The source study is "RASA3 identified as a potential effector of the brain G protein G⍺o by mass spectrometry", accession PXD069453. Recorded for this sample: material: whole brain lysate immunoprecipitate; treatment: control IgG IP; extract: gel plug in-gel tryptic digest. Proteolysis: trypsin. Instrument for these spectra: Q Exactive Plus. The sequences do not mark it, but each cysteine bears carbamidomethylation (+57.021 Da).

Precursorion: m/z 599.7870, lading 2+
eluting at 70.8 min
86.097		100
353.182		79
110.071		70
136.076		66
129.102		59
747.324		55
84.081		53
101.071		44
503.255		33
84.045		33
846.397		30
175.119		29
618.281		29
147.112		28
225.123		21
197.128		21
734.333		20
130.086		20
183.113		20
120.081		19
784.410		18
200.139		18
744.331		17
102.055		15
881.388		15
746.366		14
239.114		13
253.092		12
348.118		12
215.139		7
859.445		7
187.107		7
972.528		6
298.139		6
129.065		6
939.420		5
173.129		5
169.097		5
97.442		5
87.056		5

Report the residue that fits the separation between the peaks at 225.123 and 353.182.
Here the gap is 128.059, a match for glutamine (Q) with its residue mass of 128.059.

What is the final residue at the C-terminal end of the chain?
Arginine (R)

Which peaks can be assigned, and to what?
{"a1": 84.045, "imm(L/I)": 86.097, "imm(Q)": 101.071, "imm(E)": 102.055, "y1": 175.119, "a2": 197.128, "b2": 225.123, "b3": 353.182, "y4": 503.255, "y5": 618.281, "y6": 747.324, "y7": 846.397}

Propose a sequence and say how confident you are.
(pyro)-QLQVEDAQER
Chance of being right: 99%

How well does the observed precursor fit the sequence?
The m/z calculates to 599.7886, so the error is -2.6 ppm.

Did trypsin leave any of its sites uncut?
It has none.

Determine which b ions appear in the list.
b2 and b3.

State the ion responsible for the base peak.
m/z 86.097 is due to imm(L/I), that is, the immonium ion of leucine or isoleucine.